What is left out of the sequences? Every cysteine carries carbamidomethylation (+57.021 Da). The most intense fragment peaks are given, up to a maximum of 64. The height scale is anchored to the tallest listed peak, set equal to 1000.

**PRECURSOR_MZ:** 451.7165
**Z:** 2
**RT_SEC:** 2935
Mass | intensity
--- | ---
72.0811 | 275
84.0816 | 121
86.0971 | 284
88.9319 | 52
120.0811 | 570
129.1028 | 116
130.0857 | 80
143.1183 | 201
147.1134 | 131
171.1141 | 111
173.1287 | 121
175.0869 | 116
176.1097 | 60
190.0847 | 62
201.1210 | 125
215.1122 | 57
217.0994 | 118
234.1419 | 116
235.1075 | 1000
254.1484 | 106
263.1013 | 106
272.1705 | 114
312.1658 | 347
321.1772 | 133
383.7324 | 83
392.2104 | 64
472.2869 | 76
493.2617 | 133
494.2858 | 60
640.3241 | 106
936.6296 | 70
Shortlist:
1. DFFTASSK	0.99
Mods: none | Calculated mass: 901.4181 Da | Precursor mass error: +0.3 ppm | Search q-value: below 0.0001 | Source protein: Capsular polysaccharide biosynthesis protein, putative (SPD_1619, A0A0H2ZN23) | Residues: 150-157 | Precursor neutral mass: 901.418 Da | Residues the ladder does not order: D1-F2
Marked peaks: imm K-NH3 (84.0816), imm F (120.0811), y1-H2O (129.1028), y1-NH3 (130.0857), y1 (147.1134), y2 (234.1419), a2 (235.1075), b2 (263.1013), y3 (321.1772), y4 (392.2104), y5 (493.2617), y6 (640.3241)

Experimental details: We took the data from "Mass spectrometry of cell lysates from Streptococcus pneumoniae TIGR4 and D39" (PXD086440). Organisms in this study: Streptococcus pneumoniae TIGR4 and Streptococcus pneumoniae D39. Experimental condition: strain: D39; genotype: wild type; material: cell lysate; extract: size-exclusion fractions 4-5, >10 kDa, SDS-PAGE band. Protein cleavage by trypsin. What were the spectra measured on? Q Exactive HF.